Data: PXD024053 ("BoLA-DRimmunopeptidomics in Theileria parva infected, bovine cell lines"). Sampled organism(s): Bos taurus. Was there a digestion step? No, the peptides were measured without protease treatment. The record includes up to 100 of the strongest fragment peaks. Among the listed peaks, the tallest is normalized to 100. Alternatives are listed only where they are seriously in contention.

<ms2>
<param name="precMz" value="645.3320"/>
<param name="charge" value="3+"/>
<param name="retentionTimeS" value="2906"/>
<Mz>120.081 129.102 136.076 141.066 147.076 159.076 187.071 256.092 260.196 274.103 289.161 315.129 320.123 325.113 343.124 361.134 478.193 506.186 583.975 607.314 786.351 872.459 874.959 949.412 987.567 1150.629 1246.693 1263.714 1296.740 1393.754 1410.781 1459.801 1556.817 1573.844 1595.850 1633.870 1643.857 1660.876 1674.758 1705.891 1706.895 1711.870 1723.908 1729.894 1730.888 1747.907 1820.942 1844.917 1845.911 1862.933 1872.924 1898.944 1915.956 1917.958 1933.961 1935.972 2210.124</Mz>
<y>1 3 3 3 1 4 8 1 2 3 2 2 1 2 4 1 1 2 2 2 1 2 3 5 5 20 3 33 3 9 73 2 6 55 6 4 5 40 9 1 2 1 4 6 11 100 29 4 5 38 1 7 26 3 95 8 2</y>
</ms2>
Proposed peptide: ADSSYFLYSKLRVDRN (confidence 0.99)
Modified residues: none
Molecular formula: C86H132N24O27
Matched intensity: 80%
Bond coverage: 9 of 15
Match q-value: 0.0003
Species: Bos taurus
Neutral mass: 1932.974 Da
Stretches of unproven order: S9-D14, R15-N16
Peak identities: 289.16 -> y2+; 987.57 -> y8+; 1150.63 -> y9+; 1263.71 -> y10+; 1410.78 -> y11+; 1573.84 -> y12+; 1660.88 -> y13+; 1747.91 -> y14+; 1862.93 -> y15+; 187.07 -> b2+; 274.10 -> b3+; 361.13 -> b4+; 1246.69 -> y10-NH3+; 1393.75 -> y11-NH3+; 1556.82 -> y12-NH3+; 1643.86 -> y13-NH3+; 1729.89 -> y14-H2O+; 1730.89 -> y14-NH3+; 1844.92 -> y15-H2O+; 1845.91 -> y15-NH3+; 256.09 -> b3-H2O+; 343.12 -> b4-H2O+; 506.19 -> b5-H2O+; 159.08 -> a2+; 1933.96 -> prec+; 120.08 -> Imm-F; 136.08 -> Imm-Y